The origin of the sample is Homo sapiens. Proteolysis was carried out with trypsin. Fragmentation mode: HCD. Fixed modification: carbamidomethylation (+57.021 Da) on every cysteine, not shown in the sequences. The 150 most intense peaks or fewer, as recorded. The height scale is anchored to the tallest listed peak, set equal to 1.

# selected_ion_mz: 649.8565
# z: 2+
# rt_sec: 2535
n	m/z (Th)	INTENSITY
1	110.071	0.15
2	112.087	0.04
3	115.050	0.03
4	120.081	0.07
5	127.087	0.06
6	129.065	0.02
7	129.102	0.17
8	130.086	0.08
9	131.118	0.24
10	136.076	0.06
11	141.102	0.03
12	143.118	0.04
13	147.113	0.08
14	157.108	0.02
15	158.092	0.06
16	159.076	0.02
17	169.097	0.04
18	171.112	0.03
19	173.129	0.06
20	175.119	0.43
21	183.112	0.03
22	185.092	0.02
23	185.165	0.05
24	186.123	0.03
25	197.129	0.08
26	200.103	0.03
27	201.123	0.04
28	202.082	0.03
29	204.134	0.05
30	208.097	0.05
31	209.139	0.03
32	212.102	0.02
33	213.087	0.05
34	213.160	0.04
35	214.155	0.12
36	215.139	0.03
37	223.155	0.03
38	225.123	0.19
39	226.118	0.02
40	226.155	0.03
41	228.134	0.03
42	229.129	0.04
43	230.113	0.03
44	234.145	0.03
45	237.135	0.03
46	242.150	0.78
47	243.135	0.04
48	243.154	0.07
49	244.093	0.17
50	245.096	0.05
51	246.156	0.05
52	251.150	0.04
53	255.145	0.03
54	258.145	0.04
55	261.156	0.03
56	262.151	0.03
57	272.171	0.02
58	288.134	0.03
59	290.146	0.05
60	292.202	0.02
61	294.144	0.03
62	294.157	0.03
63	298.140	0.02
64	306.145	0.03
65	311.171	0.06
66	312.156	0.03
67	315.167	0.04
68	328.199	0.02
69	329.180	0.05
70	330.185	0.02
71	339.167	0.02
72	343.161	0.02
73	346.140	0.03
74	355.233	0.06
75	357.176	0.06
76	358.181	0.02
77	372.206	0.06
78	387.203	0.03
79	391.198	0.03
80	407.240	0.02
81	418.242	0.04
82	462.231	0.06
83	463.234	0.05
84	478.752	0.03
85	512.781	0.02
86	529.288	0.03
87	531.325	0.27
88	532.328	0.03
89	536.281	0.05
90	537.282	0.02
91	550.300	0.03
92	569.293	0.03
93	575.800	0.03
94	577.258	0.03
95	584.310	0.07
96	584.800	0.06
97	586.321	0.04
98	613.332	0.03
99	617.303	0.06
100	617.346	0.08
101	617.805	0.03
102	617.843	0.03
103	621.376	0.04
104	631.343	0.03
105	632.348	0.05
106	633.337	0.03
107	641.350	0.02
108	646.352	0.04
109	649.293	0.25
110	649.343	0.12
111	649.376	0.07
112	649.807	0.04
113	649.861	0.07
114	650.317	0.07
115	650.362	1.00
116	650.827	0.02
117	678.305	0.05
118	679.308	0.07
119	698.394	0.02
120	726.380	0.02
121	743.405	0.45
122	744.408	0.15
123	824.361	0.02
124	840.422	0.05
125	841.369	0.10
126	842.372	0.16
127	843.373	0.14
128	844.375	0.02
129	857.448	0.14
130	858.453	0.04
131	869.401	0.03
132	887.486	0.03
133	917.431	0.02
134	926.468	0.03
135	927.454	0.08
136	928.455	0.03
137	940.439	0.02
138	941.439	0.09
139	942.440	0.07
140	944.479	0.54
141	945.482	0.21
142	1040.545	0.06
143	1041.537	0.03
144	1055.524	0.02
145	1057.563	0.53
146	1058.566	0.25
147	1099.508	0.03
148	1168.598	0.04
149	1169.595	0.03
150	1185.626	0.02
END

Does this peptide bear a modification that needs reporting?
No, none.

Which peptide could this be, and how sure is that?
LQISNPDLKDR
Probability: 0.99

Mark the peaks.
- 112.087: imm R-NH3
- 157.108: y1-H2O
- 158.092: y1-NH3
- 173.129: internal IS-CO
- 175.119: y1
- 183.112: internal IS-H2O
- 185.092: internal PD-CO
- 201.123: internal IS
- 202.082: internal SN
- 212.102: internal NP
- 213.087: internal PD
- 214.155: a2
- 225.123: b2-NH3
- 242.150: b2
- 243.154: b2 isotope
- 290.146: y2
- 311.171: internal QIS-H2O
- 315.167: y5-NH3 2+
- 329.180: internal QIS
- 330.185: internal QIS isotope
- 355.233: b3
- 372.206: y6 2+
- 418.242: y3
- 529.288: y9 2+
- 531.325: y4
- 532.328: y4 isotope
- 569.293: internal PDLKD
- 584.310: y10-H2O 2+
- 584.800: y10-NH3 2+
- 646.352: y5
- 649.861: prec 2+
- 726.380: y6-NH3
- 743.405: y6
- 744.408: y6 isotope
- 840.422: y7-NH3
- 857.448: y7
- 858.453: y7 isotope
- 926.468: y8-H2O
- 927.454: y8-NH3
- 928.455: y8-NH3 isotope
- 944.479: y8
- 945.482: y8 isotope
- 1040.545: y9-NH3
- 1057.563: y9
- 1058.566: y9 isotope
- 1168.598: y10-NH3
- 1169.595: y10-NH3 isotope
- 1185.626: y10

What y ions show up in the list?
y1, y2, y3, y4, y5, y6, y7, y8, y9 and y10.

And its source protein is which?
Interferon regulatory factor 5 (IRF5, Q13568), residues 443 to 453.